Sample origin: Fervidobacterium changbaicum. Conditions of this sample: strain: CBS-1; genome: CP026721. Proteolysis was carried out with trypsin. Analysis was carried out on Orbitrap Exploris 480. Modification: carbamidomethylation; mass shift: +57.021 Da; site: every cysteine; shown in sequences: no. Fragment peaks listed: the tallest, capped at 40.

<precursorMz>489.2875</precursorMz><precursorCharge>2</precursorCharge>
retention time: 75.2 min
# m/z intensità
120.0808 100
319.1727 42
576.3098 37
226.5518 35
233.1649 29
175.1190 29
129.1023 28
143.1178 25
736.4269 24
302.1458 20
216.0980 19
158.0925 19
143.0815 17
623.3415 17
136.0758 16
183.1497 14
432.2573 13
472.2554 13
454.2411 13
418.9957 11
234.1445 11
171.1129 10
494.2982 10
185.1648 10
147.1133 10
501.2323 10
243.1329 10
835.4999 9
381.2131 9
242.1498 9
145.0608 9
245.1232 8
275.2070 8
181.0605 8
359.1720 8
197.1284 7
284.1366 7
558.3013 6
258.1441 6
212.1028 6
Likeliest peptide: AAVLELFSK
Estimated confidence: 99%
Formula: C46H76N10O13; Calculated monoisotopic mass: 976.5593 Da; Error: +1.1 ppm; Intensity explained: 35%; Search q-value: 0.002; Protein match: Uncharacterized protein (CBS1_03155, A0ABX5QQW2); Precursor neutral mass: 976.560 Da; Specificity: one end was not made by the enzyme
Fragment ions: 120.0808 = imm(F) | 129.1023 = y1-H2O | 143.0815 = b2 | 147.1133 = y1 | 234.1445 = y2 | 242.1498 = b3 | 381.2131 = y3 | 494.2982 = y4 | 623.3415 = y5 | 736.4269 = y6 | 835.4999 = y7